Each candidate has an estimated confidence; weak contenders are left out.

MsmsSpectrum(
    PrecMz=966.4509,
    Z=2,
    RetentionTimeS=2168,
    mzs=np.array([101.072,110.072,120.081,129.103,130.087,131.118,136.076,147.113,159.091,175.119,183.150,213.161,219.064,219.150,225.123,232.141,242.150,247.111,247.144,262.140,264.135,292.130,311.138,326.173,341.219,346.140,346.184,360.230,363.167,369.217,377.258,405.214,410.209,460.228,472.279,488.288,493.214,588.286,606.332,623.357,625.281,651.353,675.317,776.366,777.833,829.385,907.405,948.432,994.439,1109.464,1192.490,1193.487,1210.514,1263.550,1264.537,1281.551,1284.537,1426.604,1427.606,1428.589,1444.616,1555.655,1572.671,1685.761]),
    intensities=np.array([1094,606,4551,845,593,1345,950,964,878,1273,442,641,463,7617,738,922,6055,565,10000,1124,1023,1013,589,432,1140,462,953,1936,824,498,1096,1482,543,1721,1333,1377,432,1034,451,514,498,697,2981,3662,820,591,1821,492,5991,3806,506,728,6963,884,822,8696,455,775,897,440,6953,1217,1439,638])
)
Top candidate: FVLQYATDSMTSQNNGR (confident, 99%)
Modifications: none
Formula: C81H126N24O29S
Error: +1.5 ppm
Intensity explained: 84%
Residues whose order the peaks leave open: F1-V2
Peaks accounted for: 247.144 (b2), 1281.551 (y12), 219.150 (a2), 1210.514 (y11), 1444.616 (y13), 242.150 (LQ internal), 994.439 (y9), 120.081 (immonium F), 1109.464 (y10), 776.366 (y7), 675.317 (y6), 360.230 (b3), 907.405 (y8), 460.228 (y4), 405.214 (LQY internal), 1572.671 (y14), 488.288 (b4), 175.119 (y1), 1555.655 (y14-NH3), 341.219 (VLQ internal), 101.072 (immonium Q), 588.286 (y5), 264.135 (QY-CO internal), 292.130 (QY internal), 346.184 (y3), 136.076 (immonium Y), 232.141 (y2), 1427.606 (y13-H2O M+1), 1263.550 (y12-H2O), 363.167 (QYA internal), 777.833 (y14-H2O 2+), 1426.604 (y13-H2O), 1193.487 (y11-NH3), 651.353 (b5), 213.161 (VL internal), 1685.761 (y15), 623.357 (a5)

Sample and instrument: Proteins were proteolysed with trypsin. Note that the instrument was Q Exactive.